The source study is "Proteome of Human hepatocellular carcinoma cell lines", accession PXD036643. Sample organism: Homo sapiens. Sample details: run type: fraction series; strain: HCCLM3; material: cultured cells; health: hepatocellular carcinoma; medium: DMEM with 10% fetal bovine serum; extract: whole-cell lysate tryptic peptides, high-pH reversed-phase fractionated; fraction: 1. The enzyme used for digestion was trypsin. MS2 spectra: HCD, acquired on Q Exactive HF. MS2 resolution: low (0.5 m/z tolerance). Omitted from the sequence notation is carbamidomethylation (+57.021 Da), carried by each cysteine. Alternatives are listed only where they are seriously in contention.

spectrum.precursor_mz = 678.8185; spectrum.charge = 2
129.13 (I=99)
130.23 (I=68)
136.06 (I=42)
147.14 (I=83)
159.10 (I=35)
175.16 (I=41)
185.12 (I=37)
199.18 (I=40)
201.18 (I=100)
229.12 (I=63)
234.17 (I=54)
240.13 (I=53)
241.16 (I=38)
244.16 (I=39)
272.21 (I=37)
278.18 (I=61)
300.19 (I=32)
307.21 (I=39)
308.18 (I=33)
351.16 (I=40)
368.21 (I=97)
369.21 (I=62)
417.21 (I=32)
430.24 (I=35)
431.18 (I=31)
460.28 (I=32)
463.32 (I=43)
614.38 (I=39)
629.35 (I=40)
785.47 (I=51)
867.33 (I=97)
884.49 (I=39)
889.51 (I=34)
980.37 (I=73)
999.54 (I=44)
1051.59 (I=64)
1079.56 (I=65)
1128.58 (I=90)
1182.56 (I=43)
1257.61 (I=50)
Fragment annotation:
m/z 129.13: y1-H2O
m/z 147.14: y1
m/z 201.18: a2
m/z 229.12: b2
m/z 278.18: y2
m/z 629.35: y11++
m/z 785.47: y7
m/z 867.33: b8
m/z 884.49: y8
m/z 980.37: b9
m/z 999.54: y9
m/z 1079.56: b10
m/z 1128.58: y10
m/z 1257.61: y11
Putative IDs:
  VEEDVASDLVMK with a sodium ion in place of a proton (+21.982 Da) (unlocalised), highly likely, 90%
Protein: UDP-glucose:glycoprotein glucosyltransferase 1 (UGGT1, Q9NYU2)
Taxon: Homo sapiens
Observed mass: 1355.622 Da